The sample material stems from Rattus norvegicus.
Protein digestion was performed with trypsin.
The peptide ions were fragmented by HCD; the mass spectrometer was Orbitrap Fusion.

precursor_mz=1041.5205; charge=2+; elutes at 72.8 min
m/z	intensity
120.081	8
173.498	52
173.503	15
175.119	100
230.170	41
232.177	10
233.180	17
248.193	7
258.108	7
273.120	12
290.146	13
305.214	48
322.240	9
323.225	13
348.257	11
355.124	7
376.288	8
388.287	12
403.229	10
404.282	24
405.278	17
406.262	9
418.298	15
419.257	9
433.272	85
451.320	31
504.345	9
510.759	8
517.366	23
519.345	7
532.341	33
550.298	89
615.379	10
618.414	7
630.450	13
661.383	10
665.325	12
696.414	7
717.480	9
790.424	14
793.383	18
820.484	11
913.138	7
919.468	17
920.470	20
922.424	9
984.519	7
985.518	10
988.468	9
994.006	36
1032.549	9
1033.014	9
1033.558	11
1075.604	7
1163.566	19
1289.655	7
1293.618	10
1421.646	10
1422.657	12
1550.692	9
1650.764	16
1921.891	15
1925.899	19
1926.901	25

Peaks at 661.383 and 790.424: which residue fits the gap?
The residue matching the gap of 129.041 is glutamate (E), residue mass 129.043.

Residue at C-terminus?
R, arginine.

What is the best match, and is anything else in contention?
(+304.21)-QVEEELQEQDFLDR
Confidence: high

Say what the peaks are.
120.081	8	imm(F)
173.498	52	?
173.503	15	?
175.119	100	y1+
230.170	41	?
232.177	10	?
233.180	17	?
248.193	7	?
258.108	7	int. QE
273.120	12	y2-NH3+
290.146	13	y2+
305.214	48	cleaved tag
322.240	9	?
323.225	13	?
348.257	11	?
355.124	7	?
376.288	8	?
388.287	12	?
403.229	10	y3+
404.282	24	?
405.278	17	a1+
406.262	9	?
418.298	15	?
419.257	9	?
433.272	85	b1+
451.320	31	?
504.345	9	a2+
510.759	8	?
517.366	23	?
519.345	7	?
532.341	33	b2+
550.298	89	y4+
615.379	10	?
618.414	7	?
630.450	13	?
661.383	10	b3+
665.325	12	y5+
696.414	7	?
717.480	9	?
790.424	14	b4+
793.383	18	y6+
820.484	11	?
913.138	7	?
919.468	17	b5+
920.470	20	b5+ 13C
922.424	9	y7+
984.519	7	?
985.518	10	?
988.468	9	?
994.006	36	?
1032.549	9	b6+
1033.014	9	p-NH3++
1033.558	11	b6+ 13C
1075.604	7	?
1163.566	19	y9+
1289.655	7	b8+
1293.618	10	?
1421.646	10	y11+
1422.657	12	y11+ 13C
1550.692	9	y12+
1650.764	16	?
1921.891	15	?
1925.899	19	?
1926.901	25	?

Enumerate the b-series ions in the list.
b1, b2, b3, b4, b5, b6 and b8.

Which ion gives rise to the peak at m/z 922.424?
The annotation at m/z 922.424 is y7+, which stands for the last 7 residues (EQDFLDR), charge 1+.

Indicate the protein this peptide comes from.
Poly(A) binding protein interacting protein 2B (Paip2b, A0ABK0LLW1), residues 59 to 72.

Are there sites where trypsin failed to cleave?
Zero missed sites.